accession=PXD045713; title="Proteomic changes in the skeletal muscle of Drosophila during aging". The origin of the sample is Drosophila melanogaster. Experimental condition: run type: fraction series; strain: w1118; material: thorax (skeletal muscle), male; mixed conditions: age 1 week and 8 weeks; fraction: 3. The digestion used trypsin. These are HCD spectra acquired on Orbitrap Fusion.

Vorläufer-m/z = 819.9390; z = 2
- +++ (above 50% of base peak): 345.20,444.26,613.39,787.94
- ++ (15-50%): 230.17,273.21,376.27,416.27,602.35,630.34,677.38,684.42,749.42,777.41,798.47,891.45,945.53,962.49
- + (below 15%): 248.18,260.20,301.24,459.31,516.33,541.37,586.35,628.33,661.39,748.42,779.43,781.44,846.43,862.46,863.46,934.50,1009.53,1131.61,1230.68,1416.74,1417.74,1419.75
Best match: (tmt)-DVWFNAPGM(ox)K(tmt) - near certain
Modified residues: a TMT 6/10/11-plex tag on the N-terminus, oxidation on M9 and a TMT 6/10/11-plex tag on K10 | Formula: C70[13C]8H117N15[15N]2O19S | Share of listed intensity explained: 90% | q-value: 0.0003 | Taxon: Drosophila melanogaster | Residues the ladder does not order: P7-M9
What each peak is: y1 (376.27) | y4 (677.38) | y5 (748.42) | y6 (862.46) | y7 (1009.53) | b1 (345.20) | b2 (444.26) | b3 (630.34) | b4 (777.41) | b5 (891.45) | b6 (962.49) | y2-CH4SO (459.31) | y3-CH4SO (516.33) | y4-CH4SO (613.39) | y5-CH4SO (684.42) | y6-CH4SO (798.47) | y7-CH4SO (945.53) | y8-CH4SO (1131.61) | y9-CH4SO (1230.68) | a2 (416.27) | a3 (602.35) | a4 (749.42) | a5 (863.46) | a6 (934.50) | precursor-CH4SO++ (787.94) | intact tag (230.17)